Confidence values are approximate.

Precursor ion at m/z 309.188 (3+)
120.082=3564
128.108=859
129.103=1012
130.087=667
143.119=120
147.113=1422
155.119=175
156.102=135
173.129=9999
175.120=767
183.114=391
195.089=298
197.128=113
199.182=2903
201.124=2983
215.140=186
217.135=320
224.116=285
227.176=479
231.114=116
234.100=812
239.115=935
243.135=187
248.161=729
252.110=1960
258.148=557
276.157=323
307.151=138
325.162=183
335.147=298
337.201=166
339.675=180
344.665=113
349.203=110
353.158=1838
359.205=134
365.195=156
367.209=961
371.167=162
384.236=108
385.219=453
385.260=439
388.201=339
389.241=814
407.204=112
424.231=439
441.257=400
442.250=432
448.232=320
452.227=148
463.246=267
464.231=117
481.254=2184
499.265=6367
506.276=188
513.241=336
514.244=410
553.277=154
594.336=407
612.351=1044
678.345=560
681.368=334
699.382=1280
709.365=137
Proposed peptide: LLSIGGHTK (confidence 99%)
Monoisotopic mass: 924.5393 Da | Bond coverage: 6 of 8 | Measured neutral mass: 924.542 Da | Order taken from the database: none
Matched peaks: y_1 +K = 147.11, y_2 +T = 248.16, y_3 +H = 385.22, y_5 +GG = 499.27, y_6 +I = 612.35, y_7 +S = 699.38, b_2 +LL = 227.18, y_1-H2O = 129.10, y_1-NH3 = 130.09, y_3-H2O = 367.21, y_4-H2O = 424.23, y_5-H2O = 481.25, y_6-H2O = 594.34, y_7-H2O = 681.37, a_2 = 199.18, internal-GGH = 252.11, internal-SIG = 258.15, internal-GGHT = 353.16, internal-IGGH = 365.20

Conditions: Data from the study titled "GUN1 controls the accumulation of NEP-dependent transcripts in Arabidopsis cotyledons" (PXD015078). The sample was prepared from Arabidopsis thaliana. The sample: strain: Col-0; genotype: wild type; material: seedlings (cotyledons); treatment: lincomycin; time: 6 days after sowing; extract: soluble protein fraction. The proteins had been digested by trypsin. Spectra from Q Exactive.